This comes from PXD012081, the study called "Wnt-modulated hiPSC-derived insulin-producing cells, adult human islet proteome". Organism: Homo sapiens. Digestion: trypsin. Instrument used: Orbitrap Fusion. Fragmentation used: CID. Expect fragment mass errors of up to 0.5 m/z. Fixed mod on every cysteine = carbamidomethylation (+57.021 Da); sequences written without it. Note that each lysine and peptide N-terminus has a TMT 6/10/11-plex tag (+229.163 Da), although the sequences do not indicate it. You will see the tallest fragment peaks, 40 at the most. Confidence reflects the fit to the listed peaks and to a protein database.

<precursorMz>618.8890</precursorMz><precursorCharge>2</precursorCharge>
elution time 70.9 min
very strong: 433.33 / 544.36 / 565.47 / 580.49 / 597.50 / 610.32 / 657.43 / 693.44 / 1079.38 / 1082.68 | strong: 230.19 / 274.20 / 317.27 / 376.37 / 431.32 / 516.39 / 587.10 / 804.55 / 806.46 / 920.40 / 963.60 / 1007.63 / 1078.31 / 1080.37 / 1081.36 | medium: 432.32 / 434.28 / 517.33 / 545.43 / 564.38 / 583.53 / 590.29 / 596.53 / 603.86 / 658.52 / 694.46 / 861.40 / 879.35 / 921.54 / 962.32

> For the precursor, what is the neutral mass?
1235.763 Da, calculated as (m/z − 1.00728) × 2.

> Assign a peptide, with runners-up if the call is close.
{"SNILFGK": "99%"}

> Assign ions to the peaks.
317.27 (b1+); 376.37 (y1+); 431.32 (b2+); 432.32 (b2+ isotope); 433.33 (y2+); 434.28 (y2+ isotope); 516.39 (a3+); 544.36 (b3+); 545.43 (b3+ isotope); 580.49 (y3+); 657.43 (b4+); 658.52 (b4+ isotope); 693.44 (y4+); 694.46 (y4+ isotope); 804.55 (b5+); 806.46 (y5+); 861.40 (b6+)

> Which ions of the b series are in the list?
b1, b2, b3, b4, b5 and b6.